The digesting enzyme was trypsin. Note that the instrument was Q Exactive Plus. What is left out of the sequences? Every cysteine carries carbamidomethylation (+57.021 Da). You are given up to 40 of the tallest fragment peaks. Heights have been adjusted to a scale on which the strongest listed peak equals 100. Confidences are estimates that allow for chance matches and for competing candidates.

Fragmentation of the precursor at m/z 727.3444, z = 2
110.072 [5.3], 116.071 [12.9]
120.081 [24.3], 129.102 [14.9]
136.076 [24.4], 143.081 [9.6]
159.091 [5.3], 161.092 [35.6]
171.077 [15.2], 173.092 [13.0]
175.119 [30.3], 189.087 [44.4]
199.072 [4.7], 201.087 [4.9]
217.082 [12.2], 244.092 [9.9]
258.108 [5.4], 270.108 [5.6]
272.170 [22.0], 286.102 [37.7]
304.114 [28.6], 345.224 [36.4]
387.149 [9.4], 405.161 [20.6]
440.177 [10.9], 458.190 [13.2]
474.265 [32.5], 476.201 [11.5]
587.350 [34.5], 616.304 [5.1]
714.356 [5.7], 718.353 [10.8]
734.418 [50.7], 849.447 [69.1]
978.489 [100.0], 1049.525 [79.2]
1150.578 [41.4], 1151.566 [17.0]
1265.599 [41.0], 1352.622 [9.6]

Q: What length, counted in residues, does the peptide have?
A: Residues: 13.

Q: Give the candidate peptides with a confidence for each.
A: TSDTAEDFIEGLR [confident]

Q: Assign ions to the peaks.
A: 978.489 (y8) | 1049.525 (y9) | 849.447 (y7) | 734.418 (y6) | 189.087 (b2) | 1150.578 (y10) | 1265.599 (y11) | 286.102 (b3-H2O) | 345.224 (y3) | 161.092 (a2) | 587.350 (y5) | 474.265 (y4) | 175.119 (y1) | 304.114 (b3) | 120.081 (immonium F) | 405.161 (b4) | 171.077 (b2-H2O) | 458.190 (b5-H2O) | 173.092 (int. TA) | 217.082 (int. DT) | 476.201 (b5) | 1352.622 (y12) | 387.149 (b4-H2O) | 201.087 (int. AE) | 199.072 (int. DT-H2O)

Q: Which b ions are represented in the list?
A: b2, b3, b4 and b5.

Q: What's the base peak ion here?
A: The annotation at m/z 978.489 is y8, which stands for the last 8 residues (EDFIEGLR), charge 1+.

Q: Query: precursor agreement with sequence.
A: The mass error is +0.7 ppm, as the calculated m/z is 727.3439.